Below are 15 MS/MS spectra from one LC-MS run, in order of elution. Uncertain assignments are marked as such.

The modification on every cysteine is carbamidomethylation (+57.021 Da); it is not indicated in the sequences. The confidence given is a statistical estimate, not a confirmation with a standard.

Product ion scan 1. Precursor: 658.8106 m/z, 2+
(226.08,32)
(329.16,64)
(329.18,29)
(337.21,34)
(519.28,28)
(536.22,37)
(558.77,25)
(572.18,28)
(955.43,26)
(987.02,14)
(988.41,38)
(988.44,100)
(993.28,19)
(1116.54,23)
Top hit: EAKEFFAEMSK, 60%
Identified fragments: b3 (329.18), y9(2+) (558.77), y8 (988.44), y9 (1116.54)

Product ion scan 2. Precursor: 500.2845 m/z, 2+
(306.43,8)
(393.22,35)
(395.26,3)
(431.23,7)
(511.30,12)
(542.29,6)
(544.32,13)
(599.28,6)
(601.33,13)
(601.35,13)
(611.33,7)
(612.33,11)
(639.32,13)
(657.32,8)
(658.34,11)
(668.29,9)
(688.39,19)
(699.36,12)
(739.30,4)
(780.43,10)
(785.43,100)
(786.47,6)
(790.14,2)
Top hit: TIPSGIFHK, 99%
Intensity explained: 61%; Backbone bonds with an ion: 5 of 8; Source protein: Adenylosuccinate synthetase (purA, A5FHR3); Taxon: Flavobacterium johnsoniae
Identified fragments: y7(2+) (393.22), y3 (431.23), y4 (544.32), y5 (601.35), PSGIFH internal (639.32), y6 (688.39), y7 (785.43)

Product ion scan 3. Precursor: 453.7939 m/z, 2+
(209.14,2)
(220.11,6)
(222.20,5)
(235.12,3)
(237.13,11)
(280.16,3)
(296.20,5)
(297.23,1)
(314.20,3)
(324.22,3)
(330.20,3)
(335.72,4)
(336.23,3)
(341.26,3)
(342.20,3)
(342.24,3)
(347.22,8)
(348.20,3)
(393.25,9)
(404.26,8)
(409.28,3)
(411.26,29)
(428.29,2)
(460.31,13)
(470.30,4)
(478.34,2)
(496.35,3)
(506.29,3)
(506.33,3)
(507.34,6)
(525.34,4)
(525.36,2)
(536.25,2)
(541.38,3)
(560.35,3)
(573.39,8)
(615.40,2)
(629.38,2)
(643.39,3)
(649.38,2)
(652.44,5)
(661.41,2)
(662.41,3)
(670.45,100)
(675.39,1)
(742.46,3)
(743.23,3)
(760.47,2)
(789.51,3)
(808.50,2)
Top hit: VHPILSLK, 99%
Intensity explained: 65%; Backbone bonds with an ion: 6 of 7; Source protein: Putative auto-transporter adhesin, head GIN domain (SAMN05444388_103179, A0A1M5KRS8); Taxon: Flavobacterium johnsoniae
Identified fragments: a2 (209.14), b2 (237.13), PIL internal (324.22), y3-NH3 (330.20), y3 (347.22), HPI internal (348.20), y7(2+) (404.26), PILS internal (411.26), y4 (460.31), b5 (560.35), y5 (573.39), b6-H2O (629.38), y6-H2O (652.44), y6 (670.45), b7-H2O (742.46), b7 (760.47)

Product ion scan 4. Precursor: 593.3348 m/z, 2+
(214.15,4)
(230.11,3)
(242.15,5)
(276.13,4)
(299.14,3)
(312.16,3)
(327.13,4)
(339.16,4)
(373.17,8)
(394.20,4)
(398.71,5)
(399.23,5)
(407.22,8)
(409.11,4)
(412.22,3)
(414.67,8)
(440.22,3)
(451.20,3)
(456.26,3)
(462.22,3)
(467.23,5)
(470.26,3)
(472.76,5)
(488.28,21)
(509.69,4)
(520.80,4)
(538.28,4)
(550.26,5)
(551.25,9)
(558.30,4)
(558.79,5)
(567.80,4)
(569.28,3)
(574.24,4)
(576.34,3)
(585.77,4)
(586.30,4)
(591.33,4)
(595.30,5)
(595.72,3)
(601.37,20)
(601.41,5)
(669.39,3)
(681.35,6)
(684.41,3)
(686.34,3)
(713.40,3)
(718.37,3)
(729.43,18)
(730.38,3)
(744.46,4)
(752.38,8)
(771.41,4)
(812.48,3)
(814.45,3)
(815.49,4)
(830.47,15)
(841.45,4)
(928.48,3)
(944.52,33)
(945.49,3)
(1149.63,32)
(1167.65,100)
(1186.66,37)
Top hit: QLNTQLALER, 99%
Intensity explained: 30%; Backbone bonds with an ion: 5 of 9; Source protein: Caldesmon (SAMN05444388_102150, A0A1M5IMA4); Taxon: Flavobacterium johnsoniae
Identified fragments: b2 (242.15), b3-NH3 (339.16), y3-H2O (399.23), y7-NH3(2+) (407.22), b4-NH3 (440.22), y4-H2O (470.26), y8(2+) (472.76), y4 (488.28), y5 (601.37), b6-NH3 (681.35), y6 (729.43), b7-NH3 (752.38), y7 (830.47), y8 (944.52)

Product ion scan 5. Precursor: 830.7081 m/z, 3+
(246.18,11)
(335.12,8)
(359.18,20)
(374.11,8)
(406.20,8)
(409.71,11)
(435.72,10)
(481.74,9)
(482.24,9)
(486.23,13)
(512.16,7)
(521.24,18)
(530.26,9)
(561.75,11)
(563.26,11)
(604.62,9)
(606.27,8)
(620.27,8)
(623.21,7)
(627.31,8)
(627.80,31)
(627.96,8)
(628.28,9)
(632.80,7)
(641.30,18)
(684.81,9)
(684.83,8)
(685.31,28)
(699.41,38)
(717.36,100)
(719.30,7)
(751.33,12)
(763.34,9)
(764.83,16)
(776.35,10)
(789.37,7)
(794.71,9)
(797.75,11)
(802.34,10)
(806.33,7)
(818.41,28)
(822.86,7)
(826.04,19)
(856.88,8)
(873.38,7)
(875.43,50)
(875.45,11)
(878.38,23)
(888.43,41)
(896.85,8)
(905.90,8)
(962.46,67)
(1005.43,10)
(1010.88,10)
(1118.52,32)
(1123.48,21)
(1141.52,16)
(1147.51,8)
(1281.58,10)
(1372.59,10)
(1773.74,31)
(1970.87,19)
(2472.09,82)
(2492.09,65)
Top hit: ISKDDDTITEYSCSGTPVDCVK, 99%
Intensity explained: 48%; Backbone bonds with an ion: 11 of 21; Source protein: 5'-nucleotidase SurE (surE, A5FK02); Taxon: Flavobacterium johnsoniae
Identified fragments: y2 (246.18), y6(2+) (359.18), y3 (406.20), y7(2+) (409.71), b8-H2O(2+) (435.72), y9(2+) (481.74), y9(2+) 13C (482.24), b9-H2O(2+) (486.23), y4 (521.24), y10(2+) (561.75), b11(2+) (641.30), b12(2+) (684.81), y6 (717.36), b13(2+) (764.83), y7 (818.41), y8 (875.43), b16-H2O(2+) (878.38), b8 (888.43), y9 (962.46), b10 (1118.52), b11 (1281.58), y12 (1372.59), b16 (1773.74)

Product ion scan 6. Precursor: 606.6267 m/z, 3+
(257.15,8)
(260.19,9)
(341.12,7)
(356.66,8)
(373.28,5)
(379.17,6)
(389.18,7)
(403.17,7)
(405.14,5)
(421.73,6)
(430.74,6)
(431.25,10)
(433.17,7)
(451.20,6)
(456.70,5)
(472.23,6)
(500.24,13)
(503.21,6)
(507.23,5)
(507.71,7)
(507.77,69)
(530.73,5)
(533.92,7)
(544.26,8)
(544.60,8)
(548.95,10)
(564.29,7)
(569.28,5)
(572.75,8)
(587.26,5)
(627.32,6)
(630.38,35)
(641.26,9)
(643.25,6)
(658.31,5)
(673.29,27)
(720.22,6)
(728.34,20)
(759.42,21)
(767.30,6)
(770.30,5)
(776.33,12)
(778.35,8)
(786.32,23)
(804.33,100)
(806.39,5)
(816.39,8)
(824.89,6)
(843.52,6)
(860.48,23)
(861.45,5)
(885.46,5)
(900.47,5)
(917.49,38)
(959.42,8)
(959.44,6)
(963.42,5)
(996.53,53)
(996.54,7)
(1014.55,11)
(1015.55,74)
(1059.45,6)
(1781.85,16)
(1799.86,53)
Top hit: GLYHDSMPGTEEQLLK, 99%
Intensity explained: 46%; Backbone bonds with an ion: 8 of 15; Source protein: Tyrosine--tRNA ligase (tyrS, A5FMI1); Taxon: Flavobacterium johnsoniae
Identified fragments: y2 (260.19), y3 (373.28), y7-H2O(2+) (421.73), y7(2+) (430.74), b8(2+) (451.20), y9(2+) (507.77), y10-H2O(2+) (564.29), y5 (630.38), b6 (673.29), y6 (759.42), a7 (776.33), b7-H2O (786.32), b7 (804.33), y7 (860.48), y8-NH3 (900.47), y8 (917.49), y9-H2O (996.54), y9 (1014.55), b10 (1059.45)

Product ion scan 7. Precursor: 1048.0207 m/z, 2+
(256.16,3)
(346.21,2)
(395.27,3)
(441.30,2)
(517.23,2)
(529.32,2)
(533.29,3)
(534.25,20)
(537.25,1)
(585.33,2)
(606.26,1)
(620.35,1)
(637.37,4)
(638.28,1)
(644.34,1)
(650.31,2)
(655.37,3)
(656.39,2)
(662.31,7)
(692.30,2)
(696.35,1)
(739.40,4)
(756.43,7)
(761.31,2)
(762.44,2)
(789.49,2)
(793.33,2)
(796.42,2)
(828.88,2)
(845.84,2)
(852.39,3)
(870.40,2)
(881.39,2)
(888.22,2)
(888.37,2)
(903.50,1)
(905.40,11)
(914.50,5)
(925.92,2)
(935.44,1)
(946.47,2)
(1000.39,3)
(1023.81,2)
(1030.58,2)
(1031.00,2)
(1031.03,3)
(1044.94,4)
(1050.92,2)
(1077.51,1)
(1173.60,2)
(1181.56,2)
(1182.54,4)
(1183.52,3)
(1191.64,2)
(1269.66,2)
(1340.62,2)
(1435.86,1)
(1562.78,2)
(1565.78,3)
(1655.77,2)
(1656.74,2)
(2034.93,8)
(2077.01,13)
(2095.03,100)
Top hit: LINVSQTGTYINEQPMMR, 90%
Intensity explained: 61%; Backbone bonds with an ion: 7 of 17; Source protein: Transmembrane protein (Fjoh_3949, A5FCV4); Taxon: Flavobacterium johnsoniae
Identified fragments: y4-NH3 (517.23), y4 (534.25), b6-H2O (637.37), b6 (655.37), y5 (662.31), b7-NH3 (739.40), b7 (756.43), b8-NH3 (796.42), y7-NH3 (888.37), y7 (905.40), b9 (914.50), y16-H2O(2+) (925.92), b11-NH3 (1173.60), y9 (1181.56), y14 (1655.77), parent (2095.03)

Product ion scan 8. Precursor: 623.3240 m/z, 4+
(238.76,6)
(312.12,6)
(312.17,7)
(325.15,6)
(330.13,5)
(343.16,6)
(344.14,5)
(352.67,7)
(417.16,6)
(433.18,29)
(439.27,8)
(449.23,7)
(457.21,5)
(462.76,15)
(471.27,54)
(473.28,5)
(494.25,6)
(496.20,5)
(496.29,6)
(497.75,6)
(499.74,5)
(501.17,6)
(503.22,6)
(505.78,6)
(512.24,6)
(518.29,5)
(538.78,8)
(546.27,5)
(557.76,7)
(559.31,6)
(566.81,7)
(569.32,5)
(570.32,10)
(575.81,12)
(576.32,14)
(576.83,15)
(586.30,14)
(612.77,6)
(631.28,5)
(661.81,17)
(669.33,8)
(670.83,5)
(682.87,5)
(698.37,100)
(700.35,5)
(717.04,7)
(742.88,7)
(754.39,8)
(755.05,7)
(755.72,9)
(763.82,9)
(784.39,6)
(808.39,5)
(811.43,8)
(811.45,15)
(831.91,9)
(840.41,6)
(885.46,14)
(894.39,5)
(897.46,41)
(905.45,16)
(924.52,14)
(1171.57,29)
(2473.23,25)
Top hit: QVDPNKTLDDVDPELLEMYKK, 90%
Intensity explained: 20%; Backbone bonds with an ion: 7 of 20
Identified fragments: b3-H2O (325.15), b3 (343.16), y7(2+) (462.76), b9-NH3(2+) (497.75), y8-H2O(2+) (518.29), y9-H2O(2+) (566.81), y4 (569.32), y9(2+) (575.81), y9(2+) 13C (576.32), b12-H2O(2+) (661.81), b12(2+) (670.83), y11(2+) (682.87), y19(3+) (755.05), y6 (811.43), b15-NH3(2+) (831.91), b15(2+) (840.41), y7 (924.52)

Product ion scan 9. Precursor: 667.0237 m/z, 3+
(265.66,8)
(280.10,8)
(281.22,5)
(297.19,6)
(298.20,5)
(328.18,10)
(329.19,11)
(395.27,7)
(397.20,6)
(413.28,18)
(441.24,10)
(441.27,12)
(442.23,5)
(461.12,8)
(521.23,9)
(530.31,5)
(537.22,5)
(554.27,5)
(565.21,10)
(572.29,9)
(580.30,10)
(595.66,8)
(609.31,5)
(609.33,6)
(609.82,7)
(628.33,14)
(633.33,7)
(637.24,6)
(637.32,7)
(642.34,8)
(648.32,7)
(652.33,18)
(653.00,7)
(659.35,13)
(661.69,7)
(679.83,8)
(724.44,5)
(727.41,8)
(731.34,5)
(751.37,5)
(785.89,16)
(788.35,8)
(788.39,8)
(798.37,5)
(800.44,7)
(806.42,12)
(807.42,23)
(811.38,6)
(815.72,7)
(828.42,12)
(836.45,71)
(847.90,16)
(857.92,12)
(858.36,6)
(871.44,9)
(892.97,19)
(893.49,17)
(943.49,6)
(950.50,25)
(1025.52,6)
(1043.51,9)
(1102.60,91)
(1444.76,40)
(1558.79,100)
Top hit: VDLINNLDPAKFEVQQR, 99%
Intensity explained: 53%; Backbone bonds with an ion: 10 of 16
Identified fragments: y4(2+) (265.66), b3 (328.18), a4 (413.28), b4 (441.27), y4 (530.31), y10(2+) (609.31), b6-NH3 (652.33), y5 (659.35), y6-H2O (788.39), y6 (806.42), y14(2+) (836.45), y15(2+) (892.97), y16(2+) (950.50), y9 (1102.60), y12 (1444.76), y13 (1558.79)

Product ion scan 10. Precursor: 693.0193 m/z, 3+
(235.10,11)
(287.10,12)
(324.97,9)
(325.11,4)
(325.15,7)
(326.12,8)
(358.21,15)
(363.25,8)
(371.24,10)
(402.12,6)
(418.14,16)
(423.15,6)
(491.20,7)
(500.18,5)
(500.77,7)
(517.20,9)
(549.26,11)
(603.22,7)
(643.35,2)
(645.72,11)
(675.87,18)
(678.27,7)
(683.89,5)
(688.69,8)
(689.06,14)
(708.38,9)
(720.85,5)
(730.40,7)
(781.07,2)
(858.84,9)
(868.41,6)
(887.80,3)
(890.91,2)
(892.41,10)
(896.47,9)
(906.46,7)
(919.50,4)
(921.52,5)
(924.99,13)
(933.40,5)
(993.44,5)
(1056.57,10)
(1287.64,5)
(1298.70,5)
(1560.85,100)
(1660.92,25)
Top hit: DNGMVPLFFHSDIELSKK, 90%
Intensity explained: 37%; Backbone bonds with an ion: 6 of 17
Identified fragments: b3 (287.10), b4 (418.14), b5-NH3 (500.18), b5 (517.20), y11(2+) (675.87), y8 (919.50), y9 (1056.57), y13 (1560.85)

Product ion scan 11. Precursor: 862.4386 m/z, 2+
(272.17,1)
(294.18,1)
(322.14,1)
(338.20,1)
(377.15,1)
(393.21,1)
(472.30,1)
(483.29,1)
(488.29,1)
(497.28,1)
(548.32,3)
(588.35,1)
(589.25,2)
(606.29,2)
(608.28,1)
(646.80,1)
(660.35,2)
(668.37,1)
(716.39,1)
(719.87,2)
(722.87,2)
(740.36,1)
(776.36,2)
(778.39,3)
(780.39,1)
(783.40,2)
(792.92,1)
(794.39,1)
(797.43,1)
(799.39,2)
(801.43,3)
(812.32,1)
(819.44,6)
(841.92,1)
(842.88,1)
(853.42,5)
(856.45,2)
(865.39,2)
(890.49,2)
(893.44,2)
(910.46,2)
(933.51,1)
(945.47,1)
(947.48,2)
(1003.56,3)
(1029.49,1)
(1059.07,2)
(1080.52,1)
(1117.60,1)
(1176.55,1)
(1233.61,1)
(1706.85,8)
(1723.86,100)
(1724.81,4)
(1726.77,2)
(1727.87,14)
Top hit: KTNFDDLINDYIPR, 90%
Intensity explained: 56%; Backbone bonds with an ion: 6 of 13; Source protein: NTE family protein (SAMN05444388_10988, A0A1M5S1J3); Taxon: Flavobacterium johnsoniae
Identified fragments: y2 (272.17), y4 (548.32), b5-NH3 (589.25), b5 (606.29), parent-H2O(2+) (853.42), b8 (947.48), y8 (1003.56), b10 (1176.55), y10 (1233.61), parent (1723.86)

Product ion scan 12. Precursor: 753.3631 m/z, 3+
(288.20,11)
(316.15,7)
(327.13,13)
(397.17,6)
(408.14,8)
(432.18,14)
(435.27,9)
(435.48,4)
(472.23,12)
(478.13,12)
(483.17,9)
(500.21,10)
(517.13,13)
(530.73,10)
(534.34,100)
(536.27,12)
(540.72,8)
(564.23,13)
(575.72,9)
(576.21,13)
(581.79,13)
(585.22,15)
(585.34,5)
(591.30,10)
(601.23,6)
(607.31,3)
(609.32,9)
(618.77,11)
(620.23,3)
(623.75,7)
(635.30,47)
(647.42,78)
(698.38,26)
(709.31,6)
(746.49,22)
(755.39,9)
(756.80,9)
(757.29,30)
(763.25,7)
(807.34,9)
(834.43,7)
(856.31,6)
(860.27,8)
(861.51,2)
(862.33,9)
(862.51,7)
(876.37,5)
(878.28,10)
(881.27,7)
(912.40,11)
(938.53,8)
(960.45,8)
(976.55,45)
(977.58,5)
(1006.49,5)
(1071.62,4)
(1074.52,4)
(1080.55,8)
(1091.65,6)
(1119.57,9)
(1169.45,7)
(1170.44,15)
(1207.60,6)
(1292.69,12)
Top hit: KDEYVGDCSDIDDVIVFLR, 99%
Intensity explained: 48%; Backbone bonds with an ion: 10 of 18; Source protein: Topoisomerase-4 subunit A (SAMN05444388_105220, A0A1M5P390); Taxon: Flavobacterium johnsoniae
Identified fragments: y2 (288.20), DEY internal (408.14), y3 (435.27), DCSD internal (478.13), y4 (534.34), b10-H2O(2+) (576.21), b10(2+) (585.22), b5 (635.30), y5 (647.42), y6 (746.49), b13(2+) (756.80), b7 (807.34), y7 (861.51), b16(2+) (912.40), y8 (976.55), y9-H2O (1071.62), b10 (1169.45)

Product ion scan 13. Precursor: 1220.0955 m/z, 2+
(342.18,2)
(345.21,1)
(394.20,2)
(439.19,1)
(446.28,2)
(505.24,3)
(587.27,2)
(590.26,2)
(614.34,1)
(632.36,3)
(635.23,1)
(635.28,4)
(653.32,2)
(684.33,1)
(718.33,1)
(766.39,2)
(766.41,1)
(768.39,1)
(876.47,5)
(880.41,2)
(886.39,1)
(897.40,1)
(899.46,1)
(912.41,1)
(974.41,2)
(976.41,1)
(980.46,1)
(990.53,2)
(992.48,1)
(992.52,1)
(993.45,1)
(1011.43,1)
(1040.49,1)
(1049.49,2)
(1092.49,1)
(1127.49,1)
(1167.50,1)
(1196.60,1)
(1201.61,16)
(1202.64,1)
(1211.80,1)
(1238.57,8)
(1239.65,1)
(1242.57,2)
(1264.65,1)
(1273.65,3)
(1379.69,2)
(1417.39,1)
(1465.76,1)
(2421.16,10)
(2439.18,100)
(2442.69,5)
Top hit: QVNYFLDETGAPGGNPFWSALR, 90%
Intensity explained: 24%; Backbone bonds with an ion: 8 of 21; Source protein: SusC-like TonB-dependent receptor (Fjoh_2043, A5FI95); Taxon: Flavobacterium johnsoniae
Identified fragments: b3 (342.18), y4 (446.28), b4 (505.24), y5-H2O (614.34), y5 (632.36), b5-NH3 (635.28), y7 (876.47), b7 (880.41), y8 (990.53), y19-H2O(2+) (1040.49), y19(2+) (1049.49), b9-H2O (1092.49), y11 (1201.61), b11 (1238.57)

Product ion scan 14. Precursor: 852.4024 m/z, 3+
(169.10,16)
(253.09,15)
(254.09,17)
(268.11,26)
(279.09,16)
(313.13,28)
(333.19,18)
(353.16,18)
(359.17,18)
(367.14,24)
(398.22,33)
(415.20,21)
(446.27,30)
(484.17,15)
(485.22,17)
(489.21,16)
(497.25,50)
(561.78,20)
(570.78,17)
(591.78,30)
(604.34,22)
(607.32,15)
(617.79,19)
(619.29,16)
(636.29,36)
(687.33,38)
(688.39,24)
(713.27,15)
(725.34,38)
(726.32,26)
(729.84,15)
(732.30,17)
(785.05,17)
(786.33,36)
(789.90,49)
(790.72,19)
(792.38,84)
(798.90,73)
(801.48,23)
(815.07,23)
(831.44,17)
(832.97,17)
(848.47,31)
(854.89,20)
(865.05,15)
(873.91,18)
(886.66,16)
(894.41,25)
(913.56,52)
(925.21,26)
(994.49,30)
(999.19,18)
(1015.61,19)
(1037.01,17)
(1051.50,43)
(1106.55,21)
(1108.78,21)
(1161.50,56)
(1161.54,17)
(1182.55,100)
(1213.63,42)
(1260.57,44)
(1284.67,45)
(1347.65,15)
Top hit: NAVEEDQIDFVIMGTTGVSDWTK, 90%
Intensity explained: 26%; Backbone bonds with an ion: 8 of 22; Source protein: Nucleotide-binding universal stress protein, UspA family (SAMN05444388_12132, A0A1M5VZE2); Taxon: Flavobacterium johnsoniae
Identified fragments: y11(2+) (591.78), y5 (636.29), b7 (786.33), y7 (792.38), y9 (994.49), y10 (1051.50), b10 (1161.50), y11 (1182.55), b11 (1260.57)

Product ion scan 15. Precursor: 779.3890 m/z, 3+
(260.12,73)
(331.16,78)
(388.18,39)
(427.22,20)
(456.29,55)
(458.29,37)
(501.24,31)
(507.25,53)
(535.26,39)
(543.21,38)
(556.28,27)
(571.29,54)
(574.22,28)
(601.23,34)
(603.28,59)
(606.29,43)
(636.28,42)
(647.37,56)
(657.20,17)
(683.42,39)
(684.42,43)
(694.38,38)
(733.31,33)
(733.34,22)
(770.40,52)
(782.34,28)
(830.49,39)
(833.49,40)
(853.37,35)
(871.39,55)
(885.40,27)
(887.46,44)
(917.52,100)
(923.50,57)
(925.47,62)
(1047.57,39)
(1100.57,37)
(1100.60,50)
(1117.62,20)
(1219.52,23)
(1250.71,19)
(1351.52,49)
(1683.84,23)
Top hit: EYITEYSYGIAESFNLIAPR, 90%
Intensity explained: 24%; Backbone bonds with an ion: 6 of 19; Source protein: Membrane protein YfhO (SAMN05444388_105170, A0A1M5NYH9); Taxon: Flavobacterium johnsoniae
Identified fragments: b3-H2O (388.18), y4 (456.29), b4 (507.25), b5 (636.28), y6 (683.42), y7 (830.49), y8 (917.52), y10-NH3 (1100.57), y15-NH3 (1683.84)

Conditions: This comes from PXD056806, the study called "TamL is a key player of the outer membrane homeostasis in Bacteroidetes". The sample was obtained from Flavobacterium johnsoniae. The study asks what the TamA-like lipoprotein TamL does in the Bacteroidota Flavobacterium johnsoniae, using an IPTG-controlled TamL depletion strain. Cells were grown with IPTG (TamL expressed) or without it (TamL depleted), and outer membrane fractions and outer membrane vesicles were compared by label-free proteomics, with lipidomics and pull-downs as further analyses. Outer membrane or OMV proteins digested by FASP with trypsin; nanoLC (C18 Aurora 25 cm, 60 min gradient) on timsTOF Pro with DDA-PASEF. Recorded for this sample: medium: CYE medium. Proteins were proteolysed with trypsin. Data acquired on timsTOF Pro.